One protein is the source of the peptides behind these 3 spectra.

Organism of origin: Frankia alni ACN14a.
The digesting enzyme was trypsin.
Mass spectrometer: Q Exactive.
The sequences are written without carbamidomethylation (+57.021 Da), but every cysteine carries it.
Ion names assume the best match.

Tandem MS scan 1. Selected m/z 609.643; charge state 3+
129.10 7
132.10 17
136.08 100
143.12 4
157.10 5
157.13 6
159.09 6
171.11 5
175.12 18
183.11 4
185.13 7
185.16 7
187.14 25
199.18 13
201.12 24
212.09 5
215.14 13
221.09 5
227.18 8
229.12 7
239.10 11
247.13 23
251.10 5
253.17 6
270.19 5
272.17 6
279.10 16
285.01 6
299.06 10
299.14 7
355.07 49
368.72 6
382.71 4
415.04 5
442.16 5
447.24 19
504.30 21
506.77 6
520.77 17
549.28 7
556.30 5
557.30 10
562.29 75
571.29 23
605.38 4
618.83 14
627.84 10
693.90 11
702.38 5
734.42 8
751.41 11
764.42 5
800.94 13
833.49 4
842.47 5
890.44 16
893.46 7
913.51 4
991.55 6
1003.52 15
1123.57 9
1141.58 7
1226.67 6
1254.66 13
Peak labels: 132.10 (y1), 136.08 (Imm-Y), 175.12 (b3-H2O^2+), 187.14 (internal TL-CO), 215.14 (internal TL), 229.12 (y2-H2O), 247.13 (y2), 251.10 (internal YD-CO), 253.17 (b2-NH3), 270.19 (b2), 279.10 (internal YD), 382.71 (b6^2+), 442.16 (internal YYD), 447.24 (b7^2+), 504.30 (b4), 520.77 (b8^2+), 562.29 (b9-H2O^2+), 571.29 (b9^2+), 618.83 (b10-H2O^2+), 627.84 (b10^2+), 764.42 (b6), 893.46 (b7), 1123.57 (b9-H2O), 1141.58 (b9), 1226.67 (a10), 1254.66 (b10)
Ranked matches:
1. LRPHPYEFTLYYDI 99%

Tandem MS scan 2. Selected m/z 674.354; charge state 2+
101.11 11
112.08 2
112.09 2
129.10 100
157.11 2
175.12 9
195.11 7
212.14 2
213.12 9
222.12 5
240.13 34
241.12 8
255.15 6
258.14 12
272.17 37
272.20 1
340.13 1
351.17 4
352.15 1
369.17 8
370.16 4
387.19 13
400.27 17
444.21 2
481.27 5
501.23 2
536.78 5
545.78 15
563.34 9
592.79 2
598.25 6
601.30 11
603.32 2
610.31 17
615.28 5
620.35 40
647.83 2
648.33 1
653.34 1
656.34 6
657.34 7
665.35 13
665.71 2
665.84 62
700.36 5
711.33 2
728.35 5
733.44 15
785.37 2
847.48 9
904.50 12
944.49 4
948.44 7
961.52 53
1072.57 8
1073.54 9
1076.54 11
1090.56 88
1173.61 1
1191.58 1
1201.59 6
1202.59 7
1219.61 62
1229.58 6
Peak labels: 101.11 (a1), 112.09 (Imm-R-NH3), 157.11 (y1-H2O), 175.12 (y1), 240.13 (b2-H2O), 241.12 (b2-NH3), 255.15 (y2-NH3), 258.14 (b2), 272.17 (y2), 369.17 (b3-H2O), 370.16 (b3-NH3), 387.19 (b3), 400.27 (y3), 444.21 (b4), 481.27 (y9^2+), 501.23 (b5), 536.78 (y10-H2O^2+), 545.78 (y10^2+), 598.25 (b6-NH3), 601.30 (y11-H2O^2+), 603.32 (y5-NH3), 610.31 (y11^2+), 615.28 (b6), 620.35 (y5), 665.35 (prec-H2O^2+), 665.84 (prec-NH3^2+), 700.36 (a7), 711.33 (b7-NH3), 728.35 (b7), 733.44 (y6), 785.37 (b8), 847.48 (y7), 904.50 (y8), 944.49 (y9-NH3), 948.44 (b9), 961.52 (y9), 1073.54 (y10-NH3), 1076.54 (b10), 1090.56 (y10), 1201.59 (y11-H2O), 1202.59 (y11-NH3), 1219.61 (y11)
Ranked matches:
1. KEEGGNLGYKPR 99%

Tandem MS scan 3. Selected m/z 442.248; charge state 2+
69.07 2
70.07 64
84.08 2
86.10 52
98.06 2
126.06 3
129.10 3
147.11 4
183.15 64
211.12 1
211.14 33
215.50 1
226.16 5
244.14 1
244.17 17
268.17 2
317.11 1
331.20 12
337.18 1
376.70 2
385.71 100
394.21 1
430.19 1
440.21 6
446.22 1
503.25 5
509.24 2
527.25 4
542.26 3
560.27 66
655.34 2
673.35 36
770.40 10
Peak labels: 70.07 (Imm-P), 84.08 (Imm-K-NH3), 86.10 (Imm-L/I), 129.10 (y1-H2O), 147.11 (y1), 183.15 (a2), 211.14 (b2), 226.16 (y2-H2O), 244.17 (y2), 268.17 (internal PLG), 317.11 (internal GGDS), 331.20 (y3), 337.18 (y7^2+), 376.70 (y8-H2O^2+), 385.71 (y8^2+), 440.21 (internal PLGGD), 446.22 (y4), 503.25 (y5), 527.25 (internal PLGGDS), 542.26 (y6-H2O), 560.27 (y6), 655.34 (y7-H2O), 673.35 (y7), 770.40 (y8)
Ranked matches:
1. IPLGGDSPK 99%

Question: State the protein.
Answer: Glutamine synthetase (glnA, Q0RFE4).

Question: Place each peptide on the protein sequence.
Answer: KEEGGNLGYKPR (166-177), IPLGGDSPK (349-357), LRPHPYEFTLYYDI (461-474).

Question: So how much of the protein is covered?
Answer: That is 35 of 474 residues, so 7%.